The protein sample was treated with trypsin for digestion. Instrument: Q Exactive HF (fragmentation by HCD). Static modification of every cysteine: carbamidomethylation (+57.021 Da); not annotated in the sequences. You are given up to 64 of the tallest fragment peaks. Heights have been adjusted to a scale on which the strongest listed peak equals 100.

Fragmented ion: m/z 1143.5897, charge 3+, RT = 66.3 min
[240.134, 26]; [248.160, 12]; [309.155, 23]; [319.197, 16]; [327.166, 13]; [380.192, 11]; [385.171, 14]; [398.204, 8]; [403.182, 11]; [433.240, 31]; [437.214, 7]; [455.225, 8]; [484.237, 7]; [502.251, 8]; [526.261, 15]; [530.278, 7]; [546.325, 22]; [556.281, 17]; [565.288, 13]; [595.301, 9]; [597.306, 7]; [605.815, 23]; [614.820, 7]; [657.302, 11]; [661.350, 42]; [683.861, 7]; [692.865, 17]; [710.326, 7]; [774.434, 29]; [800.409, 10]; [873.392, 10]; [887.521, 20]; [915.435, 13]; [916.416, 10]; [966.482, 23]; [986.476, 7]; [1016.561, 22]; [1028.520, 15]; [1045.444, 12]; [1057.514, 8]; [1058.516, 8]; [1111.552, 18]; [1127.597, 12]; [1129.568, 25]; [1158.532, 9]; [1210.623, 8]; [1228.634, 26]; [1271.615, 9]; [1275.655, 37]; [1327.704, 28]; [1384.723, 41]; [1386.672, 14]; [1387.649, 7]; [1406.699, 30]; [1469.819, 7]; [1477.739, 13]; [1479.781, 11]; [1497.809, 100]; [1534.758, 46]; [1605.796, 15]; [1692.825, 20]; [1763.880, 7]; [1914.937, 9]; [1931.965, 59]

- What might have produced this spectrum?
  KACGLGNVDLTVVGIPAASAGAMMQEIIDLNATK
Estimated confidence: confident, 99%

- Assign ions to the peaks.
  248.160 (y2); 319.197 (y3); 433.240 (y4); 546.325 (y5); 661.350 (y6); 774.434 (y7); 887.521 (y8); 1016.561 (y9); 1275.655 (y11); 1406.699 (y12); 1477.739 (y13); 1534.758 (y14); 1605.796 (y15); 1692.825 (y16); 1763.880 (y17); 1931.965 (y19); 966.482 (y19++); 530.278 (b5); 800.409 (b8); 915.435 (b9); 1028.520 (b10); 1129.568 (b11); 565.288 (b11++); 1228.634 (b12); 614.820 (b12++); 1327.704 (b13); 1384.723 (b14); 692.865 (b14++); 1497.809 (b15); 1271.615 (b26++); 1127.597 (y10-NH3); 1914.937 (y19-NH3); 1111.552 (b11-H2O); 556.281 (b11-H2O++); 1210.623 (b12-H2O); 605.815 (b12-H2O++); 683.861 (b14-H2O++); 1469.819 (a15); 240.134 (internal-PAA); 327.166 (internal-PAAS); 398.204 (internal-PAASA); 455.225 (internal-PAASAG)
Further peaks fit a co-eluting peptide: VSDTVVEPYNATLSVHQLVEHADEVFCIDNEALYDICFR, charge 4, m/z 1142.79; its peaks: 403.182 (b4); 502.251 (b5); 595.301 (y4); 710.326 (y5); 873.392 (y6); 986.476 (y7); 1057.514 (y8)